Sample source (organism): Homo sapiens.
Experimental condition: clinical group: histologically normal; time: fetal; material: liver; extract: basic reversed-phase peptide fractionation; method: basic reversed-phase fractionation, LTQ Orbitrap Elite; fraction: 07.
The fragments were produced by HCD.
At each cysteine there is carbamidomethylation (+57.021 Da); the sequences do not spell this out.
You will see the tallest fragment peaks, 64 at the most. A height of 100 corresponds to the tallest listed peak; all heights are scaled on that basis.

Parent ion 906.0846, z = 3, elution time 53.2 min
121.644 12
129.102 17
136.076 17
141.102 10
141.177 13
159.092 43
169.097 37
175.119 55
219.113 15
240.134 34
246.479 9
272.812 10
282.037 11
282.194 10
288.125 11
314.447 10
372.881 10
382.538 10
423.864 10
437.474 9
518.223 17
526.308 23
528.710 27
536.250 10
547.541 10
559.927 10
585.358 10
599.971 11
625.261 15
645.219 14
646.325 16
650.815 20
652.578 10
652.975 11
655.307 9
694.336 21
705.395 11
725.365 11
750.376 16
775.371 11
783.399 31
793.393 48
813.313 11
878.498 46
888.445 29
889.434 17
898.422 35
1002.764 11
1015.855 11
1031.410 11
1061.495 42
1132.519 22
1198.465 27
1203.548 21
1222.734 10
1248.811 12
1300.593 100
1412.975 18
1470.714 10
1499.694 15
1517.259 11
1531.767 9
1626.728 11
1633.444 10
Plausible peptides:
* FAPGENCSPAWGAAPAAYDAADTHLR | 90%
Mods: only the fixed ones
Formula: C119H170N34O38S
Intensity explained: 35%
Species: Homo sapiens
Measured neutral mass: 2715.232 Da
Stretches of unproven order: F1-A2, P3-A10, G12-A14, A20-D22, T23-L25
Peak annotations: 175.119 y1; 159.092 immonium W; 1061.495 y9; 898.422 y8; 240.134 int. AAP; 783.399 y7; 526.308 y4; 1132.519 y10; 1203.548 y11; 650.815 y12(2+); 136.076 immonium Y; 518.223 int. PAAYD; 750.376 y15(2+); 1499.694 y15; 219.113 b2; 1031.410 b10